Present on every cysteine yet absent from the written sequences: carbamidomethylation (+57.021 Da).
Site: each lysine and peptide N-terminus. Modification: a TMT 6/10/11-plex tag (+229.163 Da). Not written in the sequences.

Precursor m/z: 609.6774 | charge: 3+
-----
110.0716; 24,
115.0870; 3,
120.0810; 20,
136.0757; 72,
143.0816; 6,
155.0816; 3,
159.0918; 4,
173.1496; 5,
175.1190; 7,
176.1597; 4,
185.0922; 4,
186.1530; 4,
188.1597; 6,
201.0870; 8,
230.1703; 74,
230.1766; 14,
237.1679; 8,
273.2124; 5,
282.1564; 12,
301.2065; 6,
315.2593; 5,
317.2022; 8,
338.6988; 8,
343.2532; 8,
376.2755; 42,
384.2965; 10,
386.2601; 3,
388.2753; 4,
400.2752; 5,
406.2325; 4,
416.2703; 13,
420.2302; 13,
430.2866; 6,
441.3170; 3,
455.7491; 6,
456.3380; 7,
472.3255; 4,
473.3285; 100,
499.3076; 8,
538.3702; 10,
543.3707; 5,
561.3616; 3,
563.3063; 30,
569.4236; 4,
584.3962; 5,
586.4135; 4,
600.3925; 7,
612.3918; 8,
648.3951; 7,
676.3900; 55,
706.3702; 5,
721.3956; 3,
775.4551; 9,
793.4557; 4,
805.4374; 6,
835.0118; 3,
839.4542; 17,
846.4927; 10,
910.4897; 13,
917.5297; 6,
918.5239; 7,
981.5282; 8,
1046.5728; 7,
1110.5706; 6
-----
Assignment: SVM(ox)LYAAEMIPK (very high)
Calculated monoisotopic mass: 1826.0088 Da
Precursor mass error: +0.9 ppm
Share of listed intensity explained: 67%
Bond coverage: 11 of 11
Protein match: Signal recognition particle 19 kDa protein (SRP19, P09132)
Residues: 103-114
Stretches of unproven order: none
Peak annotations: 115.09 internal AA-CO; 136.08 Y immonium; 143.08 internal AA; 201.09 internal AE; 230.17 tag ion; 237.17 y(2)^2; 317.20 b(1); 376.28 y(1); 388.28 a(2); 416.27 b(2); 473.33 y(2); 499.31 b(3)-CH4SO; 563.31 b(3); 586.41 y(3); 612.39 b(4)-CH4SO; 648.40 a(4); 676.39 b(4); 775.46 b(5)-CH4SO; 839.45 b(5); 846.49 y(5); 910.49 b(6); 917.53 y(6); 981.53 b(7); 1046.57 b(8)-CH4SO; 1110.57 b(8)

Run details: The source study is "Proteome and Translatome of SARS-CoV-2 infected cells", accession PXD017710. Organism(s): Homo sapiens. Recorded for this sample: run type: fraction series; material: cells; fraction: 7. The proteins underwent trypsin digestion. Instrument: Q Exactive HF; fragmentation: HCD.